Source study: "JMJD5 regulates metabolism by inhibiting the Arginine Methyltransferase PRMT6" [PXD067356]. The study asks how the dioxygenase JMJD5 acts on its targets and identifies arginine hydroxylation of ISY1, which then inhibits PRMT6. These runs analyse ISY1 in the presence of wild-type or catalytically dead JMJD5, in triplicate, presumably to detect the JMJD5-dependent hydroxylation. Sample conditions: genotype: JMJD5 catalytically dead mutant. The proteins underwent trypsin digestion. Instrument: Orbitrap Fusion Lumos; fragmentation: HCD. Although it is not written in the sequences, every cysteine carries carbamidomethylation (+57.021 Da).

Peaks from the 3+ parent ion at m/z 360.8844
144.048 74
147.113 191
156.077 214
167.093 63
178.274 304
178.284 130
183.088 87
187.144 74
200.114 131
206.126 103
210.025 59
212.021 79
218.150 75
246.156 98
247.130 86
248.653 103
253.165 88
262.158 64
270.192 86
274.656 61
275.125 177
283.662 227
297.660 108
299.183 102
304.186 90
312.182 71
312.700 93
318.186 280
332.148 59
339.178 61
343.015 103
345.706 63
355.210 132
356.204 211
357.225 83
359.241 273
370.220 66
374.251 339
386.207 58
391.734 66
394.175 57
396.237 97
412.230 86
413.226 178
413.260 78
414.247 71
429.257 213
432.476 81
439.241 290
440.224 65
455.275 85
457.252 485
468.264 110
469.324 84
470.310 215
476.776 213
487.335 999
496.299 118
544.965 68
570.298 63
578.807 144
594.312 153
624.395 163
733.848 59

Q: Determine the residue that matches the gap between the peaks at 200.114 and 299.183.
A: The residue matching the gap of 99.069 is valine (V), residue mass 99.068.

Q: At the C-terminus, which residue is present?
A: K, lysine.

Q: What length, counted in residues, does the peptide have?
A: The peptide is 9 residues long.

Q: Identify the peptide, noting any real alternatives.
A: [Carbamyl]-RVGTHIRAK
Estimated probability: 90%

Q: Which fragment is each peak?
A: 147.113 = y1 | 200.114 = b1 | 218.150 = y2 | 270.192 = internal IR | 297.660 = b5++ | 299.183 = b2 | 304.186 = y5-NH3++ | 312.700 = y5++ | 339.178 = b3-NH3 | 355.210 = precursor-NH3+++ | 356.204 = b3 | 357.225 = y3-NH3 | 374.251 = y3 | 391.734 = y7++ | 429.257 = a4 | 439.241 = b4-H2O | 440.224 = b4-NH3 | 457.252 = b4 | 469.324 = y4-H2O | 470.310 = y4-NH3 | 487.335 = y4 | 594.312 = b5 | 624.395 = y5

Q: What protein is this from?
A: Large ribosomal subunit protein eL36 (RPL36, Q9Y3U8, Homo sapiens), residues 76 to 84.

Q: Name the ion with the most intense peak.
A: m/z 487.335, ion y4, the last 4 residues (IRAK), charge 1+.